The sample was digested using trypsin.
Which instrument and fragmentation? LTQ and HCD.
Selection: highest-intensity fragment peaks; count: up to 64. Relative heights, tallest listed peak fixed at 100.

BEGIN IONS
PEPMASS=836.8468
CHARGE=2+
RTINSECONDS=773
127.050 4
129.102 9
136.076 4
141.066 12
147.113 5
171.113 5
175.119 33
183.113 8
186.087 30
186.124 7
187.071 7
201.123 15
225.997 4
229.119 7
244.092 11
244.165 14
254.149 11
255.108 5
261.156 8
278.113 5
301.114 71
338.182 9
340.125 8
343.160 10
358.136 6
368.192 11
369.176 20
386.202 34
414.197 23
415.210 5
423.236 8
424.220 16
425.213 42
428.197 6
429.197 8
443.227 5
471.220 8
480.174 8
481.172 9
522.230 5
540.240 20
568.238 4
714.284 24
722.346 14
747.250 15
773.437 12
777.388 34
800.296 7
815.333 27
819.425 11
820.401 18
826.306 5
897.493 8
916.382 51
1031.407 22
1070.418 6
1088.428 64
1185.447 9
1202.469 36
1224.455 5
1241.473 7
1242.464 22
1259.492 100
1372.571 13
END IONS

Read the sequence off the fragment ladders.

The neutral mass calculated from the precursor m/z 836.8468 and charge 2+ is 1671.679 Da.

y ions: C-terminus first, starting mass water plus a proton (19.018):
y1 175.119: +156.101 = R
y2 338.182: +163.063 = Y
y3 425.213: +87.031 = S
y4 540.240: +115.027 = D
y 714.284: +174.044 = a gap of unknown composition
y 815.333: +101.049 = T
y 916.382: +101.049 = T
y 1031.407: +115.025 = D
y 1088.428: +57.021 = G
y 1202.469: +114.041 = N
y 1259.492: +57.023 = G
y 1372.571: +113.079 = L/I
Whole peptide (MH+) minus the last y ion: 300.12 = perhaps H + Y, or N + W (order unknown)

With a proton (1.007) as the starting point, the b ladder from the N-terminus reads:
b 186.087: +185.080 = perhaps A + N, or G + Q (order unknown)
b 301.114: +115.027 = D
b 414.197: +113.083 = L/I
b 471.220: +57.023 = G

Sequence with mass gaps: (185.080 Da)DLGNGDTT(174.044 Da)DSYR. L is written for L/I.

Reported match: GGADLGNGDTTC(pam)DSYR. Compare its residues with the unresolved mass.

185.080 Da is GGA, whose residues add up to 185.080.
174.044 Da is C(pam), whose residues add up to 174.046.
The whole peptide comes to 1671.679 Da, against 1671.679 measured.

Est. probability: 0.90
Matched peaks: {"imm(Y)": 136.076, "internal-LG": 171.113, "y1": 175.119, "b3": 186.087, "internal-AD": 187.071, "internal-DL-CO": 201.123, "internal-DL": 229.119, "internal-GAD": 244.092, "b4": 301.114, "y2": 338.182, "a5": 386.202, "b5": 414.197, "y3": 425.213, "a6": 443.227, "b6": 471.220, "y4-H2O": 522.230, "y4": 540.240, "b7-NH3": 568.238, "y5": 714.284, "y6": 815.333, "y7": 916.382, "y8": 1031.407, "y9-H2O": 1070.418, "y9": 1088.428, "y10-NH3": 1185.447, "y10": 1202.469, "y11-H2O": 1241.473, "y11-NH3": 1242.464, "y11": 1259.492, "y12": 1372.571}